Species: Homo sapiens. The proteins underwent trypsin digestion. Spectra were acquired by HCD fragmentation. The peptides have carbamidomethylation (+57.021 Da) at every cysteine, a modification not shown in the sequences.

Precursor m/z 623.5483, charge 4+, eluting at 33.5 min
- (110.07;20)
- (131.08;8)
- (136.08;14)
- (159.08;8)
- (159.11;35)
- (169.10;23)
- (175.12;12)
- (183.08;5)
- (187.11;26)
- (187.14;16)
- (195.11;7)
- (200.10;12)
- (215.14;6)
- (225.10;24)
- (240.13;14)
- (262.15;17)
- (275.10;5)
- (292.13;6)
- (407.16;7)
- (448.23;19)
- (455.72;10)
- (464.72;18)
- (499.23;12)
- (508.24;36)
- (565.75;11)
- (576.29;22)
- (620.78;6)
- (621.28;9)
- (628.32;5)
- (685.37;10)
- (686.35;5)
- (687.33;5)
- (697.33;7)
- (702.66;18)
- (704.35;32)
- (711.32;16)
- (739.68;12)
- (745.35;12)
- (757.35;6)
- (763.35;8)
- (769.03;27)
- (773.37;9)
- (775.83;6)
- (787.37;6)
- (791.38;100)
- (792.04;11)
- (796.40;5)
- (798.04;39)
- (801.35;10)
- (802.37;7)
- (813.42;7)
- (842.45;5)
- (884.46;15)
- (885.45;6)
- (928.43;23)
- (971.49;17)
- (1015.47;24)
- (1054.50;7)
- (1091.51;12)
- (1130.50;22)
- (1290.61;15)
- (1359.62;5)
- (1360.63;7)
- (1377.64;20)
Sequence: VSAQGQRTLEYQDSHSQQWSR [near certain]
Chemical formula: C104H159N35O37; Bond coverage: 15 of 20; Protein match: Apoptosis facilitator Bcl-2-like protein 14 (BCL2L14, Q9BZR8); Taxon: Homo sapiens
Fragment matches:
- (110.07;20) = H immonium
- (131.08;8) = int. SA-CO
- (136.08;14) = Y immonium
- (159.08;8) = int. SA
- (159.11;35) = a2+
- (169.10;23) = b2-H2O+
- (175.12;12) = y1+
- (183.08;5) = ?
- (187.11;26) = b2+
- (187.14;16) = int. TL-CO
- (195.11;7) = ?
- (200.10;12) = int. AQ
- (215.14;6) = int. TL
- (225.10;24) = int. SH
- (240.13;14) = b3-H2O+
- (262.15;17) = y2+
- (275.10;5) = ?
- (292.13;6) = int. YQ
- (407.16;7) = int. YQD
- (448.23;19) = y3+
- (455.72;10) = y7-H2O++
- (464.72;18) = y7++
- (499.23;12) = y8-H2O++
- (508.24;36) = y8++
- (565.75;11) = y9++
- (576.29;22) = y4+
- (620.78;6) = y10-H2O++
- (621.28;9) = ?
- (628.32;5) = ?
- (685.37;10) = ?
- (686.35;5) = ?
- (687.33;5) = y5-NH3+
- (697.33;7) = ?
- (702.66;18) = y17+++
- (704.35;32) = y5+
- (711.32;16) = y11++
- (739.68;12) = ?
- (745.35;12) = y18+++
- (757.35;6) = ?
- (763.35;8) = ?
- (769.03;27) = y19+++
- (773.37;9) = y6-H2O+
- (775.83;6) = y12++
- (787.37;6) = ?
- (791.38;100) = y6+
- (792.04;11) = ?
- (796.40;5) = ?
- (798.04;39) = y20+++
- (801.35;10) = ?
- (802.37;7) = ?
- (813.42;7) = ?
- (842.45;5) = ?
- (884.46;15) = ?
- (885.45;6) = ?
- (928.43;23) = y7+
- (971.49;17) = ?
- (1015.47;24) = y8+
- (1054.50;7) = ?
- (1091.51;12) = ?
- (1130.50;22) = y9+
- (1290.61;15) = ?
- (1359.62;5) = ?
- (1360.63;7) = ?
- (1377.64;20) = ?